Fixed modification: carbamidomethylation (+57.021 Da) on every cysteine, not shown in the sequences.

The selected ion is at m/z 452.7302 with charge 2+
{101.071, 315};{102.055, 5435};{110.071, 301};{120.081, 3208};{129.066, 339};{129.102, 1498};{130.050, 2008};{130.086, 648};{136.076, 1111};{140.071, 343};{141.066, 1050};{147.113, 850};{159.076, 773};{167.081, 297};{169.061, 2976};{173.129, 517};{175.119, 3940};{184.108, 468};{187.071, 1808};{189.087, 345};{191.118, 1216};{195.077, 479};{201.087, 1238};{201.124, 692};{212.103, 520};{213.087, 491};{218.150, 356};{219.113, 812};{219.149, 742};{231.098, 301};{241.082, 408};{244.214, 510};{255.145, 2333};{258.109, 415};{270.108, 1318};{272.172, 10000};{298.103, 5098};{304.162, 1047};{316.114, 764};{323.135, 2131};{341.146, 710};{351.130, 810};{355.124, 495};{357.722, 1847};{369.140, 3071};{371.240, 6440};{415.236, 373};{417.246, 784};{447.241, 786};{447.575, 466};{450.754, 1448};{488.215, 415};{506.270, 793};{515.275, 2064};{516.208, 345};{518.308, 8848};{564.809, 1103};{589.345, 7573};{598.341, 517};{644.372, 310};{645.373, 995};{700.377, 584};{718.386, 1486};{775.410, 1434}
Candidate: EGEAFVPR (secure)
Mods: none
Elemental formula: C40H61N11O13
Theoretical neutral mass: 903.4450 Da
Error: +0.9 ppm
Intensity explained: 68%
Protein match: Uncharacterized protein (EHI_017690, C4M3F2)
Protein's organism: Entamoeba histolytica
Order taken from the database: none
Labelled peaks: 102.055 = a1, 120.081 = imm F, 159.076 = a2, 169.061 = b2-H2O, 175.119 = y1, 187.071 = b2, 191.118 = int AF-CO, 201.087 = int EA, 219.113 = int AF, 255.145 = y2-NH3, 258.109 = int GEA, 272.172 = y2, 298.103 = b3-H2O, 316.114 = b3, 369.140 = b4-H2O, 371.240 = y3, 415.236 = int AFVP, 516.208 = b5-H2O, 518.308 = y4, 589.345 = y5, 700.377 = y6-H2O, 718.386 = y6, 775.410 = y7

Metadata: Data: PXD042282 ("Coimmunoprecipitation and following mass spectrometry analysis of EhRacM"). This sample is of Entamoeba histolytica HM-1:IMSS origin. Digest: trypsin. Acquisition instrument: Orbitrap Fusion Lumos.